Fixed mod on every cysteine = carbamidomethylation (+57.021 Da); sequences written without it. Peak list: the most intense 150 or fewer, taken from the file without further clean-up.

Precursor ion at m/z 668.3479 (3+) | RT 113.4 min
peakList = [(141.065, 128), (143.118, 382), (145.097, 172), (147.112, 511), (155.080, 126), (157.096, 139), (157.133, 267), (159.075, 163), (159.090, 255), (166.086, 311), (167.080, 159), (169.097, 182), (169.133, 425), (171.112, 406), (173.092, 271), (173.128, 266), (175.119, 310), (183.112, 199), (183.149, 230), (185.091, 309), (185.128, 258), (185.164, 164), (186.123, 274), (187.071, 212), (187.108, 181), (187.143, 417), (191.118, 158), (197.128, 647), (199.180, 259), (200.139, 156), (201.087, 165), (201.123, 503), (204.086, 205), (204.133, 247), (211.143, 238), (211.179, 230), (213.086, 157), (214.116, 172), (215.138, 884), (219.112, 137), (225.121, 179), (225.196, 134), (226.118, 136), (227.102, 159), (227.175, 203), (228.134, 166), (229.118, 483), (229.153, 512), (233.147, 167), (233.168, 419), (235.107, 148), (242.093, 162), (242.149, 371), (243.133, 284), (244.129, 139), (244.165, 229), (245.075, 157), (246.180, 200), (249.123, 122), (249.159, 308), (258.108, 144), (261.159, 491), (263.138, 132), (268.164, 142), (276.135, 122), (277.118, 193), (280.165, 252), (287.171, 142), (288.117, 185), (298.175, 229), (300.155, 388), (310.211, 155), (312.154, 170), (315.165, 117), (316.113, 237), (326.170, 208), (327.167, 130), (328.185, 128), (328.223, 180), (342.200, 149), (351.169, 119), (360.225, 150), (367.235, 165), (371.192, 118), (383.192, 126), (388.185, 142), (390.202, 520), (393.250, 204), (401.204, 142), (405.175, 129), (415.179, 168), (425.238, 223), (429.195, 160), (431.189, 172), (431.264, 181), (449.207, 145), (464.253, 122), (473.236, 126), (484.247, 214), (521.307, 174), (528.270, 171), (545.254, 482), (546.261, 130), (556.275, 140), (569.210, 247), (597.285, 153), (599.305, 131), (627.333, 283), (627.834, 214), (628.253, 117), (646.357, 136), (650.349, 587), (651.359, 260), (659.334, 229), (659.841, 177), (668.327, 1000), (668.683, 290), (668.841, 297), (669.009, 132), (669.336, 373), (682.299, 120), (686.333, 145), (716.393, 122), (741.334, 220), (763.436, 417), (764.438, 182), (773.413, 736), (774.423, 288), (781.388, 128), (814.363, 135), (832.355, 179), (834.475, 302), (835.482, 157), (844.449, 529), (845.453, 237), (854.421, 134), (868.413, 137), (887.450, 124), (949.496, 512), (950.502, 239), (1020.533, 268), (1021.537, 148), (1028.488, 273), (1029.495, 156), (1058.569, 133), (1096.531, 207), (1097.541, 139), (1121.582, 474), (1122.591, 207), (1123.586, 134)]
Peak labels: y1 (147.112), y2 (246.180), y3 (393.250), y3++ (197.128), y4 (521.307), y4++ (261.159), y5 (650.349), y6 (763.436), y7 (834.475), y8 (949.496), y9 (1020.533), y10 (1121.582), b2 (171.112), b3 (300.155), b4 (415.179), b5 (528.270), b6 (599.305), b7 (686.333), y2-NH3 (229.153), a2 (143.118), int AN[+0.9840]A (258.108), int PVT-H2O (280.165), int TAN[+0.9840] (288.117), int PVT (298.175), int AED (316.113), int IQ[+0.9840]Q (371.192), int Q[+0.9840]QF (405.175), int AEDI (429.195), y6 isotope (764.438), y7 isotope (835.482), y8 isotope (950.502), y9 isotope (1021.537), y10 isotope (1122.591), y10 2nd isotope (1123.586)
Rank 1: VAEDIASPVTAN[+0.9840]AIQ[+0.9840]QFVK
Reliability: high
Chemical formula: C89H143N21O31 | Monoisotopic mass: 2002.0259 Da | Cleavages seen: 16 of 18 | Order taken from the database: V1-A2, P8-V9

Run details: The proteins were cleaved with trypsin. Acquisition: HCD on Q Exactive Plus.